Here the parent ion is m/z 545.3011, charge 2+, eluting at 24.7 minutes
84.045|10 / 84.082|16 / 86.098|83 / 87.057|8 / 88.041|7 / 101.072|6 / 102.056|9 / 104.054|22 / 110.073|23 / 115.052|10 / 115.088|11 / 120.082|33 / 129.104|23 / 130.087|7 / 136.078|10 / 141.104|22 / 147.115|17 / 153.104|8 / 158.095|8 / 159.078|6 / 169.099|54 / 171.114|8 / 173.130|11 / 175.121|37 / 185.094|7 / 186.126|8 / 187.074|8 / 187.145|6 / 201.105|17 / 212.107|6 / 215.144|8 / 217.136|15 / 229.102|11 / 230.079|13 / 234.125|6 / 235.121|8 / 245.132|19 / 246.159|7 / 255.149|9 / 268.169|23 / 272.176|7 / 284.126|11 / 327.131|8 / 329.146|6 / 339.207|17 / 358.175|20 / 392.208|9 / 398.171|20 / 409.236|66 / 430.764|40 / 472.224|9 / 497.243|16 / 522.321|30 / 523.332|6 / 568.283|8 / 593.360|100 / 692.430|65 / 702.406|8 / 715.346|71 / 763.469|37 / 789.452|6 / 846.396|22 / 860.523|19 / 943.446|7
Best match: GGDPAVALPHR, probability 0.99
Formula: C47H76N16O14
Precursor mass error: +13.7 ppm
Share of listed intensity explained: 61%
Backbone bonds with an ion: 8 of 10
Source protein: Protein ERGIC-53 (LMAN1, P49257)
Protein positions: 34-44
Precursor neutral mass: 1088.588 Da
Explained peaks:
84.045|10 n/a / 84.082|16 n/a / 86.098|83 L/I immonium / 87.057|8 a2 / 88.041|7 D immonium / 101.072|6 n/a / 102.056|9 n/a / 104.054|22 n/a / 110.073|23 H immonium / 115.052|10 b2 / 115.088|11 n/a / 120.082|33 n/a / 129.104|23 n/a / 130.087|7 n/a / 136.078|10 n/a / 141.104|22 internal-PA-CO / 147.115|17 n/a / 153.104|8 n/a / 158.095|8 y1-NH3 / 159.078|6 n/a / 169.099|54 internal-PA / 171.114|8 internal-AV / 173.130|11 n/a / 175.121|37 y1 / 185.094|7 n/a / 186.126|8 n/a / 187.074|8 n/a / 187.145|6 n/a / 201.105|17 n/a / 212.107|6 n/a / 215.144|8 n/a / 217.136|15 n/a / 229.102|11 n/a / 230.079|13 b3 / 234.125|6 n/a / 235.121|8 internal-PH / 245.132|19 n/a / 246.159|7 n/a / 255.149|9 n/a / 268.169|23 internal-PAV / 272.176|7 n/a / 284.126|11 internal-DPA / 327.131|8 b4 / 329.146|6 n/a / 339.207|17 internal-PAVA / 358.175|20 n/a / 392.208|9 y3-NH3 / 398.171|20 b5 / 409.236|66 y3 / 430.764|40 y8++ / 472.224|9 n/a / 497.243|16 b6 / 522.321|30 y4 / 523.332|6 n/a / 568.283|8 b7 / 593.360|100 y5 / 692.430|65 y6 / 702.406|8 n/a / 715.346|71 n/a / 763.469|37 y7 / 789.452|6 n/a / 846.396|22 n/a / 860.523|19 y8 / 943.446|7 n/a

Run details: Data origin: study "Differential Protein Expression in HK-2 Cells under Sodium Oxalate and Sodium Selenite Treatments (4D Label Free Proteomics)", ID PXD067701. The material is from Homo sapiens. Experimental condition: strain: HK-2; material: cells; treatment: sodium oxalate. Digested with trypsin. Mass spectrometer: Q Exactive. Fragmentation method: HCD.